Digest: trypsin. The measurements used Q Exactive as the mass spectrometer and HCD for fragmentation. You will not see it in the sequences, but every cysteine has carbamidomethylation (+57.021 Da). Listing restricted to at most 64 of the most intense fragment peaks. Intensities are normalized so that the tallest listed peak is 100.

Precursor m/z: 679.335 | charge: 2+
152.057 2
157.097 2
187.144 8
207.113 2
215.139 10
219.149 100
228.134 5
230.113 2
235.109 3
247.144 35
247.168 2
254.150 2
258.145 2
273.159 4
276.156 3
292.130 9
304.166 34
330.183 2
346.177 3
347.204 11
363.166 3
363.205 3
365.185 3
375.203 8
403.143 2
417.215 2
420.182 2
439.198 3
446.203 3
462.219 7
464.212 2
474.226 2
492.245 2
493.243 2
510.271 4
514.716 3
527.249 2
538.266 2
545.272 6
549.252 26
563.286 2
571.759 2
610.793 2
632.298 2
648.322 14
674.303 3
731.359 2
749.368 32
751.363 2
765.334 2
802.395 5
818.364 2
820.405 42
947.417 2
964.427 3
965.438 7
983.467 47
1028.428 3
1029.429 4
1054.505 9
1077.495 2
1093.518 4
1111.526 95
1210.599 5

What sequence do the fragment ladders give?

The neutral mass is 1356.655 Da for the 2+ precursor at m/z 679.335.

From a start of water plus a proton (19.018), the y ions read from the C-terminal end:
y2 276.156: +257.138 = a gap, perhaps E + K, or R + T
y(n) 462.219: +186.063 = a gap, perhaps W, or A + D, or E + G
y(n) 549.252: +87.033 = S
y(n) 648.322: +99.070 = V
y(n) 749.368: +101.046 = T
y(n) 820.405: +71.037 = A
y(n) 983.467: +163.062 = Y
y(n) 1054.505: +71.038 = A
y(n) 1111.526: +57.021 = G
y(n) 1210.599: +99.073 = V
From the end of the y ladder to the whole peptide (MH+): 147.06 = F

b fragments, read from the N-terminus, starting with one proton (1.007):
b2 247.144: +246.137 = a gap, perhaps F + V
b3 304.166: +57.022 = G
b4 375.203: +71.037 = A
b5 538.266: +163.063 = Y

Putting the steps together: FVGAYATVS(186.063 Da)(257.138 Da). This is not a full sequence.

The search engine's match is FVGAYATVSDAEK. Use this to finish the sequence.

- DA: calculated 186.064, observed 186.063
- EK: calculated 257.138, observed 257.138
Total: 1356.656 Da calculated, 1356.655 Da from the precursor.

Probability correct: 0.99
Peak identities:
276.16 y2
462.22 y4
549.25 y5
648.32 y6
749.37 y7
820.41 y8
983.47 y9
1054.51 y10
1111.53 y11
1210.60 y12
247.14 b2
304.17 b3
375.20 b4
538.27 b5
258.15 y2-H2O
731.36 y7-H2O
802.40 y8-H2O
1093.52 y11-H2O
219.15 a2
510.27 a5
157.10 VG internal
207.11 AY-CO internal
228.13 VGA internal
235.11 AY internal
292.13 GAY internal
363.17 GAYA internal
403.14 SDAE internal